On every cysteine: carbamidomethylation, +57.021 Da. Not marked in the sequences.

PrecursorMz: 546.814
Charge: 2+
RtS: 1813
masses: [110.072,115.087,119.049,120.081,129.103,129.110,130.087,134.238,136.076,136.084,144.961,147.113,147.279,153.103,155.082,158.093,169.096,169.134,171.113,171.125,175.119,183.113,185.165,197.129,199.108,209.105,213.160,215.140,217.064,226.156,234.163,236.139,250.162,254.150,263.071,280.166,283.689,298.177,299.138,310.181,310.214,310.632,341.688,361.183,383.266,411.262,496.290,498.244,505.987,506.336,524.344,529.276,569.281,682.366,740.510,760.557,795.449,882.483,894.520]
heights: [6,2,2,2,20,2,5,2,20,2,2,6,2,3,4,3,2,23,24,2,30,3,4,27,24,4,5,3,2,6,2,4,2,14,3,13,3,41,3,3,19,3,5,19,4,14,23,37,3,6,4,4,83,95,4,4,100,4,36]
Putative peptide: TPVLLAHGER
Match confidence: 0.99
Formula: C48H81N15O14 | Calculated mass: 1091.6087 Da | Cleavages seen: 8 of 9 | Species: Homo sapiens | Neutral mass: 1091.613 Da
Peaks accounted for:
110.072 → H immonium
158.093 → y1-17
169.134 → int. PV-28
171.113 → a2
175.119 → y1
185.165 → int. VL-28
197.129 → int. PV
199.108 → b2
209.105 → int. AH
213.160 → int. VL
280.166 → b3-18
298.177 → b3
310.214 → int. PVL
341.688 → y6^2+
361.183 → y3
383.266 → a4
411.262 → b4
496.290 → y9^2+
498.244 → y4
506.336 → b5-18
524.344 → b5
569.281 → y5
682.366 → y6
795.449 → y7
894.520 → y8

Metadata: The sample comes from Homo sapiens. Ions fragmented via HCD.